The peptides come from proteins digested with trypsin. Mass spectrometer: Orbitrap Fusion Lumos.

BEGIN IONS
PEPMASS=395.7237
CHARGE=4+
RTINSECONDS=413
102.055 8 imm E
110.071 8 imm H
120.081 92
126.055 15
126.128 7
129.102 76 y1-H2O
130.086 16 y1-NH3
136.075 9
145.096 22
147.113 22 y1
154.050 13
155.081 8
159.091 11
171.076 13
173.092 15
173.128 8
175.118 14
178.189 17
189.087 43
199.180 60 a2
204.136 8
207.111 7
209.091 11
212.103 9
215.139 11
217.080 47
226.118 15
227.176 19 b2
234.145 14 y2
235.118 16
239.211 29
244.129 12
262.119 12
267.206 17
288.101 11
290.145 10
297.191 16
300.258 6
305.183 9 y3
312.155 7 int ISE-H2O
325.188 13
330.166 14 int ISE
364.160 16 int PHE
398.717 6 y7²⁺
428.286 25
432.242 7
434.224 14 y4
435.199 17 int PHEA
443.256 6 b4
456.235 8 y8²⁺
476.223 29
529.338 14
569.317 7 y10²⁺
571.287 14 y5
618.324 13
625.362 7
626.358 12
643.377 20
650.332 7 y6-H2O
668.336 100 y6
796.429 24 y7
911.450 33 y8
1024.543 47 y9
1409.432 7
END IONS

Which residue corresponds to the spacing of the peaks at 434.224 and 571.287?
The distance between the peaks is 137.063, which fits the residue mass of histidine (H), 137.059.

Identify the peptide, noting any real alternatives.
LISEILDKPHEASK
Estimated confidence: 99%
Other contenders: none

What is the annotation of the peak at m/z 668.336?
Ion: y6. m/z: 668.336. Corresponds to the last 6 residues (PHEASK), charge 1+.

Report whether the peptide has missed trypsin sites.
Missed sites: 0.

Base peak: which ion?
m/z 668.336 is labelled y6, which refers to the last 6 residues (PHEASK), charge 1+.